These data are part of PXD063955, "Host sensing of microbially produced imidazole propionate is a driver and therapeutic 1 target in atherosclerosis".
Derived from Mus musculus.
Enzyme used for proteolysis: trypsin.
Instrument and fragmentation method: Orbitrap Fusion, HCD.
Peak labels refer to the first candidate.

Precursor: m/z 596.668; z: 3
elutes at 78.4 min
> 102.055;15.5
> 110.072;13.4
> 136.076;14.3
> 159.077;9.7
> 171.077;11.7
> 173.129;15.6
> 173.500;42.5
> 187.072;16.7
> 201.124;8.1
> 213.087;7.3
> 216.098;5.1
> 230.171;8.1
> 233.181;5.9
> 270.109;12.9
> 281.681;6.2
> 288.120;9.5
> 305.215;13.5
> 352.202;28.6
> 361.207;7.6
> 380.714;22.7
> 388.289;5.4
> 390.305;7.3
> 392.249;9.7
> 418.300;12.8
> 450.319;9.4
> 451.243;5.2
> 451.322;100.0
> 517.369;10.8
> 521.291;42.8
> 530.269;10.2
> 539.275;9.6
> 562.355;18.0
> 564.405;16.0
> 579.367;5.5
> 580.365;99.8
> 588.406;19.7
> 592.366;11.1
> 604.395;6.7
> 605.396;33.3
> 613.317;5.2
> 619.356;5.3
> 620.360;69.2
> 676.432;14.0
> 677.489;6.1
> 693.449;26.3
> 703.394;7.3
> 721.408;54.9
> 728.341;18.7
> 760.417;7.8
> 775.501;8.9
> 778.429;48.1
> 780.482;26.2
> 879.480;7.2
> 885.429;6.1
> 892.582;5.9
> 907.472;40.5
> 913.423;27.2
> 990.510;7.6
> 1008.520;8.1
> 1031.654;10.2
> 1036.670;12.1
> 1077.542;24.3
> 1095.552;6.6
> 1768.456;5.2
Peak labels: 451.322 y1 +K(+304.21), 580.365 y2 +E, 693.449 y3 +L, 780.482 y4 +S, 392.249 b1 +(+304.21)-S, 521.291 b2 +E, 620.360 b3 +V, 721.408 b4 +T, 778.429 b5 +G, 907.472 b6 +E, 1008.520 b7 +T, 1095.552 b8 +S, 562.355 y2-H2O, 281.681 y2-H2O++, 703.394 b4-H2O, 760.417 b5-H2O, 990.510 b7-H2O, 1077.542 b8-H2O, 592.366 a3, 879.480 a6, 159.077 TG internal, 173.129 VT-CO internal, 187.072 GE internal, 201.124 VT internal, 270.109 TGE-H2O internal, 288.120 TGE internal, 102.055 Imm-E, 305.215 whole tag
ID: (+304.21)-SEVTGETSLEK(+304.21)
Probability: 99%
Modified residues: a TMTpro tag on the N-terminus and a TMTpro tag on K11
Formula: C64[13C]14H132N14[15N]4O28
Theoretical neutral mass: 1786.9810 Da
Share of listed intensity explained: 62%
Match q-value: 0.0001
Measured neutral mass: 1786.982 Da